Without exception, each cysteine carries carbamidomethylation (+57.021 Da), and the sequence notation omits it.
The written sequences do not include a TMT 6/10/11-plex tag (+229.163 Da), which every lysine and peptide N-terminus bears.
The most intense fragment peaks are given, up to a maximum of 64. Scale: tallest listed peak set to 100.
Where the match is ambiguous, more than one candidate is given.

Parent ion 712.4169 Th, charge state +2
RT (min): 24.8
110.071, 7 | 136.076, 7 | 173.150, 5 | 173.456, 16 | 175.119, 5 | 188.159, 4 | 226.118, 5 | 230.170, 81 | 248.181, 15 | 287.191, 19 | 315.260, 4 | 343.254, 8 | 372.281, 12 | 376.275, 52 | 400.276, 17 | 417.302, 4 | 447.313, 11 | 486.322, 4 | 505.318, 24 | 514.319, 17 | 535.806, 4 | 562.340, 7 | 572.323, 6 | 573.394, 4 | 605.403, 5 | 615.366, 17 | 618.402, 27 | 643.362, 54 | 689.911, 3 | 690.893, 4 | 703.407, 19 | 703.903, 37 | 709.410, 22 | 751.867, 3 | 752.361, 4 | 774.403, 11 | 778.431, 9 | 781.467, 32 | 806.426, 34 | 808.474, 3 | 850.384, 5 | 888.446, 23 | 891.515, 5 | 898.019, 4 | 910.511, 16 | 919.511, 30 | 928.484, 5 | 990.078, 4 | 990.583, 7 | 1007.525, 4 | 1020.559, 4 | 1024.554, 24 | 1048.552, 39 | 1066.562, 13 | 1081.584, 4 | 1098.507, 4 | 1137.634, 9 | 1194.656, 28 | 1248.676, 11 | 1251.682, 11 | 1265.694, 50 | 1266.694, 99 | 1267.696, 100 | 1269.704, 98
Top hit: GLNEYLEK
Estimated confidence: 0.99
Other contenders: none
Formula: C59[13C]8H108N12[15N]2O19
Monoisotopic mass: 1422.8124 Da
Error: +4.8 ppm
Matched intensity: 49%
Bond coverage: 7 of 7
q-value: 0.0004
Species: Homo sapiens
Precursor neutral mass: 1422.819 Da
What each peak is: 136.076 imm Y, 230.170 whole tag, 287.191 b1, 372.281 a2, 376.275 y1, 400.276 b2, 486.322 a3, 505.318 y2, 514.319 b3, 615.366 a4, 618.402 y3, 643.362 b4, 703.407 precursor-H2O 2+, 703.903 precursor-NH3 2+, 778.431 a5, 781.467 y4, 806.426 b5, 891.515 a6, 910.511 y5, 919.511 b6, 1007.525 y6-NH3, 1020.559 a7, 1024.554 y6, 1048.552 b7, 1137.634 y7

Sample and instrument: The origin of the sample is Homo sapiens. Sample conditions: material: sperm from semen; clinical group: normal. Protease: trypsin. The instrument in this experiment was Orbitrap Fusion; ions were fragmented by HCD.